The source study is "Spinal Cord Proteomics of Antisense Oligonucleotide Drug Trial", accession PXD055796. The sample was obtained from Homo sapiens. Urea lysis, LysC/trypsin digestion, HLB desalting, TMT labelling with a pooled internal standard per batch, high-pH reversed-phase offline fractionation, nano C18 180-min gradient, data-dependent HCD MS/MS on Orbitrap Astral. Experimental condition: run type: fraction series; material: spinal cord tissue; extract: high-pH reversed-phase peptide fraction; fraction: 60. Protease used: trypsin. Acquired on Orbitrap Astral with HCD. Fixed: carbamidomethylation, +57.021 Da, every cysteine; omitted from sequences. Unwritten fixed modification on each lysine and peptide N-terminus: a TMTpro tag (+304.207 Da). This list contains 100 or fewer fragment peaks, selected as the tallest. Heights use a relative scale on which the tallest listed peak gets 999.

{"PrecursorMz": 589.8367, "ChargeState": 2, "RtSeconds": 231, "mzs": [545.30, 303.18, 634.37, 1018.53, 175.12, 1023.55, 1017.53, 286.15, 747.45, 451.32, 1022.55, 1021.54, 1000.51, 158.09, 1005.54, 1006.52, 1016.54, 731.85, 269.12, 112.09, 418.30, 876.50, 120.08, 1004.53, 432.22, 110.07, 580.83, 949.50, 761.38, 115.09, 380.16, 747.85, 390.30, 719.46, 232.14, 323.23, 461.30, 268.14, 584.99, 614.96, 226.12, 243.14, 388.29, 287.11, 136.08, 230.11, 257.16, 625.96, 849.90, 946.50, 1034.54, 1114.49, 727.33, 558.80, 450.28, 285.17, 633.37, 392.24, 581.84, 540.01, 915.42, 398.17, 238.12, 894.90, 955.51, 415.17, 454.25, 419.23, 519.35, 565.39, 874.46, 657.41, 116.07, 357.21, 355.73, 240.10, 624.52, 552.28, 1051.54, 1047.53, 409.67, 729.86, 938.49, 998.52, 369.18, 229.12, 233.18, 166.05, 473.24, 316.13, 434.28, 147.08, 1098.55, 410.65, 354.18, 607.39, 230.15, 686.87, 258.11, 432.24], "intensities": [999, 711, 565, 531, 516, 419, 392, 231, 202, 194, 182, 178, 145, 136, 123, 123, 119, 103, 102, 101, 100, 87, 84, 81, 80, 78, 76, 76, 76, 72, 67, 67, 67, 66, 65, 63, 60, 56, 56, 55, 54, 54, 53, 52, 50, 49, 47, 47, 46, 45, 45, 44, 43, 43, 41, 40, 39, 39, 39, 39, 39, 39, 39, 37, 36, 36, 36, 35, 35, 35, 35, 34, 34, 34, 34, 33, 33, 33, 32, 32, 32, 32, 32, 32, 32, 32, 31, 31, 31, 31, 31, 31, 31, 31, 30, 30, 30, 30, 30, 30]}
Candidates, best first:
  LTDLEQR | 99%
PTMs: only the fixed ones; Calculated mass: 1177.6627 Da; Mass error: -3.3 ppm; Share of listed intensity explained: 42%; Bond coverage: 6 of 6; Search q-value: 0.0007; Protein: 1-phosphatidylinositol 4,5-bisphosphate phosphodiesterase gamma-1 (PLCG1, P19174); Protein's organism: Homo sapiens
Interpreted peaks: 545.30 = y4 | 303.18 = y2 | 634.37 = b3 | 175.12 = y1 | 286.15 = y2-NH3 | 747.45 = b4 | 158.09 = y1-NH3 | 112.09 = Imm-R-NH3 | 418.30 = b1 | 876.50 = b5 | 432.22 = y3 | 580.83 = precursor-H2O 2+ | 761.38 = y6 | 390.30 = a1 | 719.46 = a4 | 285.17 = y2-H2O | 519.35 = b2